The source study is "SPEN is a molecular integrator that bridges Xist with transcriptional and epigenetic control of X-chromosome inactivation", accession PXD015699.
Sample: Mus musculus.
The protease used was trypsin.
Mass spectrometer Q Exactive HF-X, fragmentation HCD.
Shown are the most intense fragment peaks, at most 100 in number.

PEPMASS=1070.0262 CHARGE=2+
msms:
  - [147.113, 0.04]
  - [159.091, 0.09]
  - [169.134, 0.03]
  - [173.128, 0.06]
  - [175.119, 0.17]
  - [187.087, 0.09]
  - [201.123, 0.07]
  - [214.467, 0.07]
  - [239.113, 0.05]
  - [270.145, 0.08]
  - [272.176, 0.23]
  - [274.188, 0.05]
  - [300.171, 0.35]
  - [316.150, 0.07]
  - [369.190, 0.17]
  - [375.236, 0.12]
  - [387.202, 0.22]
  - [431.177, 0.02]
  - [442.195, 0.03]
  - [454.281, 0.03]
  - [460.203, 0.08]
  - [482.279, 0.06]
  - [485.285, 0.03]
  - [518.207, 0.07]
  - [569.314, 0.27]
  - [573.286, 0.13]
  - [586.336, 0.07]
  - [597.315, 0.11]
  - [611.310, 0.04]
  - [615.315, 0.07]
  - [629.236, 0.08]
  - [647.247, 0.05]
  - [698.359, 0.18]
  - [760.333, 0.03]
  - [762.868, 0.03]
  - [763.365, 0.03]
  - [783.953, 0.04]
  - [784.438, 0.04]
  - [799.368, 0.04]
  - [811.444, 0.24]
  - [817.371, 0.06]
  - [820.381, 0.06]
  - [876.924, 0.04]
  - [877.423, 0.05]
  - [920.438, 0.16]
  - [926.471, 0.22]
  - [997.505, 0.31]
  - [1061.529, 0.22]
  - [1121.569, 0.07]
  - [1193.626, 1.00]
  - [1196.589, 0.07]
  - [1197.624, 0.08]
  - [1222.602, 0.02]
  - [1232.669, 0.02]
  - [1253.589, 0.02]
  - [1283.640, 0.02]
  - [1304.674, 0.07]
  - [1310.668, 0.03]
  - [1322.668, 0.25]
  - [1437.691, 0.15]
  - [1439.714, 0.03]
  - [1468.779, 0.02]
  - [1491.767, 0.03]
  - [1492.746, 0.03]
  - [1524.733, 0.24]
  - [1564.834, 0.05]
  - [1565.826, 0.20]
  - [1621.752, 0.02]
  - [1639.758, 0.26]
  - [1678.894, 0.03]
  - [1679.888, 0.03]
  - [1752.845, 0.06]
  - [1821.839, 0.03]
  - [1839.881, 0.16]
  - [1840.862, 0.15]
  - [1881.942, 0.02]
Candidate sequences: {"LWSLDSDEPVADIEGHTVR": 0.99}
PTMs: none; Error: +4.6 ppm; Backbone bonds with an ion: 15 of 18; Protein: U4/U6 small nuclear ribonucleoprotein Prp4 (Prpf4, Q9DAW6); Position in protein: 306-324; Taxon: Mus musculus; Order not fixed by the main ion series: L1-W2, P9-V10, G15-H16
Matched peaks: 1193.626 y11; 300.171 b2; 997.505 y9; 569.314 y5; 1639.758 y15; 1322.668 y12; 811.444 y7; 1524.733 y14; 272.176 a2; 387.202 b3; 926.471 y8; 698.359 y6; 175.119 y1; 369.190 b3-H2O; 920.438 y17^2; 1839.881 y17; 1437.691 y13; 375.236 y3; 597.315 y11^2; 159.091 Imm-W; 615.315 b5; 201.123 int SL; 316.150 int SLD; 817.371 b7; 1752.845 y16; 482.279 b4-H2O; 820.381 y15^2; 173.128 int SL-CO; 877.423 y16^2 isotope; 274.188 y2; 239.113 int HT; 876.924 y16^2; 799.368 b7-H2O; 763.365 y14^2 isotope; 762.868 y14^2; 431.177 int LDSD; 1621.752 y15-H2O